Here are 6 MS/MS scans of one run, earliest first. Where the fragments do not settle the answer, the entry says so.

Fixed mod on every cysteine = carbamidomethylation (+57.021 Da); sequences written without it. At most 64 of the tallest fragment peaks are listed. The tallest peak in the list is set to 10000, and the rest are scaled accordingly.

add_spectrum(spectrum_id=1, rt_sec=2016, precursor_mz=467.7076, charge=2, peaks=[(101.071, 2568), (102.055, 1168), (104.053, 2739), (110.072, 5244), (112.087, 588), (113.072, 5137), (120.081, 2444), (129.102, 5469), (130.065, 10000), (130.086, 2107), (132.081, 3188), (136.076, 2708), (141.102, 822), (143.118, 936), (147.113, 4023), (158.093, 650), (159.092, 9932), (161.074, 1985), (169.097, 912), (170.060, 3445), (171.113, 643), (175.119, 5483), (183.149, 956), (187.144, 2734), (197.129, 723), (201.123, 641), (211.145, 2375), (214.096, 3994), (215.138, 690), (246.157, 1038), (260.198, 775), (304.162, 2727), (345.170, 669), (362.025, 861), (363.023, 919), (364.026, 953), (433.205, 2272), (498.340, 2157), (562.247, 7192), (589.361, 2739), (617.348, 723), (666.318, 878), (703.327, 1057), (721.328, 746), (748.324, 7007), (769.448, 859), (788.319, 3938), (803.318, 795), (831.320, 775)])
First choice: unidentified
Precursor neutral mass: 933.401 Da

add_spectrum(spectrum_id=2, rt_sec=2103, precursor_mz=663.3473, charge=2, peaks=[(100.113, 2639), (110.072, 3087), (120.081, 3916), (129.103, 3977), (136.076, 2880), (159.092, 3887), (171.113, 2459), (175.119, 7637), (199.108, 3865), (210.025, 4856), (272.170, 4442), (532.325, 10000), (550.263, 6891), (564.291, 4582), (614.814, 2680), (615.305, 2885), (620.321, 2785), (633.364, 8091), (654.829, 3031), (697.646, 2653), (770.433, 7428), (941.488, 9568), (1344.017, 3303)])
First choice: none found
Precursor neutral mass: 1324.680 Da

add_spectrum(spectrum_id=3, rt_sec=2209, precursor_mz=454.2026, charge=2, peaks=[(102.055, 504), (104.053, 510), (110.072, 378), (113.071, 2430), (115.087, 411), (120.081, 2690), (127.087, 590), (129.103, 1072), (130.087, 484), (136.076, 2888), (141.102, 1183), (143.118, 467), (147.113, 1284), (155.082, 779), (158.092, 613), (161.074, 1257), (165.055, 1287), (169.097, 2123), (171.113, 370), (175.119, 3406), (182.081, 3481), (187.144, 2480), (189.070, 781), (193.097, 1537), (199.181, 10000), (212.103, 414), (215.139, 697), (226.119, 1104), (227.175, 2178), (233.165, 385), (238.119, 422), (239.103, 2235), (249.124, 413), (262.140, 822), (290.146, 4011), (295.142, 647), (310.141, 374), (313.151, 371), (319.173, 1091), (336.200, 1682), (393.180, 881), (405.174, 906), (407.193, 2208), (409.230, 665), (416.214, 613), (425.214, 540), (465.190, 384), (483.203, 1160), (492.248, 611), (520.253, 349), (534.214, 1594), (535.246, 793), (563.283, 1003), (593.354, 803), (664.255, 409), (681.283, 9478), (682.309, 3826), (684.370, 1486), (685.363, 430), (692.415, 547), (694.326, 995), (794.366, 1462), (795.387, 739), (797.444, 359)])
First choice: unassigned
Precursor neutral mass: 906.391 Da

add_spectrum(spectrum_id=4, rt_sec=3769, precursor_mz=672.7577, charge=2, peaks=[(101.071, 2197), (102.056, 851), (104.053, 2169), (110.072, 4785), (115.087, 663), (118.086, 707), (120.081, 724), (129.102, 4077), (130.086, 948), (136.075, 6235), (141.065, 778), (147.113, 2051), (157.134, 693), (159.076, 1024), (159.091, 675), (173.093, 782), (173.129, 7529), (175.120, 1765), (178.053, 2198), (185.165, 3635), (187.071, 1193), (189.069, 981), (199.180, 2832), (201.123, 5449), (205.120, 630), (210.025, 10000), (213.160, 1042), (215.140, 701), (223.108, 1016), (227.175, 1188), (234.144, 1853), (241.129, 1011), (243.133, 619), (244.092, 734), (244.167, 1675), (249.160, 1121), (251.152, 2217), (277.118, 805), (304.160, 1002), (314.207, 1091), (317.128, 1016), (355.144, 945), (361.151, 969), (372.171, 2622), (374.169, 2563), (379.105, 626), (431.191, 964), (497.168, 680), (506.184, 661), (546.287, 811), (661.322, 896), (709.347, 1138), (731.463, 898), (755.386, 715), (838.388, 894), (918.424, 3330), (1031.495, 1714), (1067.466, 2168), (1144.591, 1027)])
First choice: no confident match
Precursor neutral mass: 1343.501 Da

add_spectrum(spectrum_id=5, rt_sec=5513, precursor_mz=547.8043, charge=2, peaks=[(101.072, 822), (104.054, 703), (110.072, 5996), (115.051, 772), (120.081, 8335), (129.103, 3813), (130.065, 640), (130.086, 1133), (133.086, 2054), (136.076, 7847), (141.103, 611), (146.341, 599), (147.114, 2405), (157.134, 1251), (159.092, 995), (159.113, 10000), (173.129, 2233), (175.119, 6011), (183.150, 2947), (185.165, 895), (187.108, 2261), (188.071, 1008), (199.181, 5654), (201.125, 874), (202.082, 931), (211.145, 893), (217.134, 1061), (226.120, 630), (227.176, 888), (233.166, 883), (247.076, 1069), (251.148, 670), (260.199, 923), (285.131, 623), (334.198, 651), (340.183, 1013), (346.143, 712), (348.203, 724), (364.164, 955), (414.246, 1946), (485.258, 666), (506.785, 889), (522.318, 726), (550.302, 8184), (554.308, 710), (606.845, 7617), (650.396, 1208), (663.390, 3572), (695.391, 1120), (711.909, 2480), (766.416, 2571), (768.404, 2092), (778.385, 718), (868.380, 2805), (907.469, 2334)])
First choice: no peptide assigned
Precursor neutral mass: 1093.594 Da

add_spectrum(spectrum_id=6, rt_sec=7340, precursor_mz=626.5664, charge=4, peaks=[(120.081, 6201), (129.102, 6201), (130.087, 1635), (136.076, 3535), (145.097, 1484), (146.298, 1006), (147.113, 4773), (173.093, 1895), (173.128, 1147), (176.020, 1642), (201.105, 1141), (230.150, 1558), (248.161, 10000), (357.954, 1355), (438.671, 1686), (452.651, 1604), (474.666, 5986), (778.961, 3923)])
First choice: not identified
Precursor neutral mass: 2502.236 Da

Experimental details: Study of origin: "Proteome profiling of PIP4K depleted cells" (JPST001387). Sample species: Homo sapiens. Conditions of this sample: strain: U2OS; material: cells. The digesting enzyme was trypsin. MS instrument: Q Exactive.